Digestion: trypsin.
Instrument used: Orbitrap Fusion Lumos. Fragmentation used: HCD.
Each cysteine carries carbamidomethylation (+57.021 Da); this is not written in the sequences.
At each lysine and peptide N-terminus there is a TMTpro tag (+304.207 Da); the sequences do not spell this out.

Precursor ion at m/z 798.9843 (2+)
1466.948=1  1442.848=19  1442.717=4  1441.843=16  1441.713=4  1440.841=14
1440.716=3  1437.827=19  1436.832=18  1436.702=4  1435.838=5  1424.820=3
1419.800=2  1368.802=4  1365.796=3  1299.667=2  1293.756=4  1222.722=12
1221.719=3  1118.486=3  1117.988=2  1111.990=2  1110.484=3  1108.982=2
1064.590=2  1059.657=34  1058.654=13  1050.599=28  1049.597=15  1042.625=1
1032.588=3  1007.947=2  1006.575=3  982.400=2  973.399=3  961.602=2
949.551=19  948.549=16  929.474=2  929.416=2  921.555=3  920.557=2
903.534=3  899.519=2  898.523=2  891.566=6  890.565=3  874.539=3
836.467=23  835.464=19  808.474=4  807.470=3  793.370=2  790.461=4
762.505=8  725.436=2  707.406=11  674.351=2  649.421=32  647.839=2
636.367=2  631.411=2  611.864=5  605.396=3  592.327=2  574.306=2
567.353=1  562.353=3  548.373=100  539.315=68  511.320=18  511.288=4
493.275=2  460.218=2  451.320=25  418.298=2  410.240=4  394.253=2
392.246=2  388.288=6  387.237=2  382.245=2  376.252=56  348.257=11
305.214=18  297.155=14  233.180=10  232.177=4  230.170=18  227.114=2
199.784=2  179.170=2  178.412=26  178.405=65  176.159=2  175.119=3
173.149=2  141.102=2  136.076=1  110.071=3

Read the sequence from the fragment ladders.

For precursor m/z 798.9843 and charge 2+: neutral mass 1595.954 Da.

The y ions, taken from the C-terminus, build up from water plus a proton (19.018):
y1 451.320: +432.302 = K(+304.21)
y2 548.373: +97.053 = P
y3 649.421: +101.048 = T
y4 762.505: +113.084 = L/I
y5 890.565: +128.060 = Q
y6 961.602: +71.037 = A
y7 1058.654: +97.052 = P
y8 1221.719: +163.065 = Y
Mass difference, last y ion to MH+: 375.24 = A with the terminal +304.21

We read the b series from the N-terminus, starting from a proton (1.007):
b1 376.252: +375.245 = A with the terminal +304.21
b2 539.315: +163.063 = Y
b3 636.367: +97.052 = P
b4 707.406: +71.039 = A
b5 835.464: +128.058 = Q
b6 948.549: +113.085 = L/I
b7 1049.597: +101.048 = T
Spacing between the final b ion and MH+ minus water: 529.35 = a gap consistent with K(+304.21) + P

Record: peptide AYPAQITPK, matched; mass 1595.953 Da, calculated. Note that the steps do not separate L from I.

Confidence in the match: 99%
Ion assignments:
imm. Y: 136.08
internal PAQ: 297.16
intact tag: 305.21
a1: 348.26
b1: 376.25
internal PAQI: 410.24
y1: 451.32
internal YPAQ: 460.22
internal PAQIT: 511.29
a2: 511.32
b2: 539.32
y2: 548.37
y3-H2O: 631.41
b3: 636.37
y3: 649.42
b4: 707.41
y4: 762.51
a5: 807.47
b5: 835.46
y5: 890.57
a6: 920.56
b6: 948.55
b6 13C: 949.55
y6: 961.60
b7: 1049.60
y7: 1058.65
y8: 1221.72